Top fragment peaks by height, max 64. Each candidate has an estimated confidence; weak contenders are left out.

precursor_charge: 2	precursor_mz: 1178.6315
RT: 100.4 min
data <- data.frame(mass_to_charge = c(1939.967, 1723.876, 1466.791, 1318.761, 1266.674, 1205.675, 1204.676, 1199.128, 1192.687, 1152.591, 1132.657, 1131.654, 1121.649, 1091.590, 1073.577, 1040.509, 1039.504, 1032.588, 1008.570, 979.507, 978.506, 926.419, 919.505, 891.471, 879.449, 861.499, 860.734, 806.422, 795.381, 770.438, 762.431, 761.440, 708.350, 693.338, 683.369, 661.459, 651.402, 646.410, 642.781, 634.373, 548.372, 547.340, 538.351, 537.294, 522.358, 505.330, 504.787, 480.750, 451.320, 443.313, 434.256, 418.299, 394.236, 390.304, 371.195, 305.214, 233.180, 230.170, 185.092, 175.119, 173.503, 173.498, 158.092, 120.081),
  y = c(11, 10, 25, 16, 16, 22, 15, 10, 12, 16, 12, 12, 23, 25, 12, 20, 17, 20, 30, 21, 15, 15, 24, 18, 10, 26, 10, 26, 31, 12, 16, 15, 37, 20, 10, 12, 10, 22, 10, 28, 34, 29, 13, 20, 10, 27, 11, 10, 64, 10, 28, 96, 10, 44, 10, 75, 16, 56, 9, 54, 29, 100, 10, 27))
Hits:
- [+304.2071]-LSEQESLLLLMSPSMAFR: firm, 99%
PTMs: a TMTpro tag on the N-terminus; Theoretical neutral mass: 2355.2503 Da; Precursor error: -0.8 ppm; Bonds covered: 13 of 17; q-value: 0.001; Observed mass: 2355.248 Da; Residues whose order the peaks leave open: P13-F17
Fragment annotation: 175.119 y1+ | 708.350 y6+ | 795.381 y7+ | 926.419 y8+ | 1039.504 y9+ | 1152.591 y10+ | 418.299 b1+ | 505.330 b2+ | 634.373 b3+ | 762.431 b4+ | 891.471 b5+ | 978.506 b6+ | 1091.590 b7+ | 1204.676 b8+ | 158.092 y1-NH3+ | 1073.577 b7-H2O+ | 390.304 a1+ | 120.081 F immonium | 305.214 whole tag | 1040.509 y9+ M+1 | 1205.675 b8+ M+1

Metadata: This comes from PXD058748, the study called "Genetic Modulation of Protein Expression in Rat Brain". The sample under study is from Rattus norvegicus. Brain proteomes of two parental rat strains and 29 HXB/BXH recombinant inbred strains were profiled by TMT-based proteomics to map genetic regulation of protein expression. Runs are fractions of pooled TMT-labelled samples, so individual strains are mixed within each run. Experimental condition: material: whole brain. Enzyme used for proteolysis: trypsin. Setup: Orbitrap Fusion, HCD.